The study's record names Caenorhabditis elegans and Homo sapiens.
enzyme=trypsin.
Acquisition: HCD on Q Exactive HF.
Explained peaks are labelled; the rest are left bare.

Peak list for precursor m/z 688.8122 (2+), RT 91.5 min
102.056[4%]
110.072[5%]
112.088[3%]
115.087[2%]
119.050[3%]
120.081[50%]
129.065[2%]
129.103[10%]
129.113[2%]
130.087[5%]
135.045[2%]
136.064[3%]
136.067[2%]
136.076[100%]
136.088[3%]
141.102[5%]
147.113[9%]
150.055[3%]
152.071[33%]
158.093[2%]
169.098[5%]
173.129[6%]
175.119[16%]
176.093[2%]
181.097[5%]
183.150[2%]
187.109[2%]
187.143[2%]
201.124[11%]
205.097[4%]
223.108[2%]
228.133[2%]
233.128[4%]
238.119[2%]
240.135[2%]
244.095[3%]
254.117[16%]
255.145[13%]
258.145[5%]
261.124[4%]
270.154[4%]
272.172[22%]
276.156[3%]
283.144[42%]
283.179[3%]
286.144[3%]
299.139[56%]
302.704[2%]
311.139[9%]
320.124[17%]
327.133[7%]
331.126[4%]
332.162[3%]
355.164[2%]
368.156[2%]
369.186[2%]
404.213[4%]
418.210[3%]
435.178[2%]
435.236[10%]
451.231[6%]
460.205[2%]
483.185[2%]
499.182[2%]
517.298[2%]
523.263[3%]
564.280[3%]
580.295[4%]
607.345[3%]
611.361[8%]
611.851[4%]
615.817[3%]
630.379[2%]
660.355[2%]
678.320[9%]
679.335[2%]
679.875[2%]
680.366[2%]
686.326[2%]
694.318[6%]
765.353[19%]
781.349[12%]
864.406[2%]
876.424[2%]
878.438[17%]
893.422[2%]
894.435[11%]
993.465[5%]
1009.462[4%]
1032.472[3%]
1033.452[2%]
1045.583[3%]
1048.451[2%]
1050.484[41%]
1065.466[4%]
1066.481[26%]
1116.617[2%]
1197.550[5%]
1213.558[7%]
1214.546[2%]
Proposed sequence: not identified
Measured neutral mass: 1375.610 Da